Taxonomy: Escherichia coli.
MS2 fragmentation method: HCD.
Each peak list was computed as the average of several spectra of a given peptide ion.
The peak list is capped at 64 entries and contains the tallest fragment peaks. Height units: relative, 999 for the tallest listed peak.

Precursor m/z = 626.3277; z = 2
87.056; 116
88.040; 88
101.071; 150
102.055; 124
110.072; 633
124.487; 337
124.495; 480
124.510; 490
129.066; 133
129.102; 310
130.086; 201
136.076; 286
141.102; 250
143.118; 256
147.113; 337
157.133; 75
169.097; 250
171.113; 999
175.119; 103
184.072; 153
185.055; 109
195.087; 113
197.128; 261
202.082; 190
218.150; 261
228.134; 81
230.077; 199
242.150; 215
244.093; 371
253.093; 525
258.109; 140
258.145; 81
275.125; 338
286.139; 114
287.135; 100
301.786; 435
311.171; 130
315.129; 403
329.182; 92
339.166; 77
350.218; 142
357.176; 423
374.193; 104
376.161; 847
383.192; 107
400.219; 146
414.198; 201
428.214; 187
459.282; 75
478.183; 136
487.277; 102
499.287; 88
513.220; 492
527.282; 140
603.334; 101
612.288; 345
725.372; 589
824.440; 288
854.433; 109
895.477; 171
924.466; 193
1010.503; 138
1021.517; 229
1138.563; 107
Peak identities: 171.11 -> b2; 376.16 -> y3; 110.07 -> imm. H; 725.37 -> y6; 513.22 -> y4; 357.18 -> b4; 315.13 -> internal GADA; 244.09 -> internal GAD; 612.29 -> y5; 275.13 -> internal HH; 824.44 -> y7; 136.08 -> imm. Y; 143.12 -> a2; 242.15 -> b3; 428.21 -> b5; 895.48 -> y8; 101.07 -> internal GA-CO; 400.22 -> a5; 350.22 -> internal IVH; 258.11 -> internal ADA; 527.28 -> b6; 1010.50 -> y9; 129.07 -> internal GA; 286.14 -> internal DAV; 195.09 -> internal HG; 1138.56 -> y11; 374.19 -> internal VHH; 487.28 -> internal IVHH; 329.18 -> a4; 88.04 -> imm. D; 499.29 -> a6; 339.17 -> b4-H2O
Matches:
1) LGADAVIVHHGY (prob. 99%)
Mods: none | Elemental formula: C57H86N16O16 | Cleavages seen: 9 of 11 | Stretches of unproven order: H10-Y12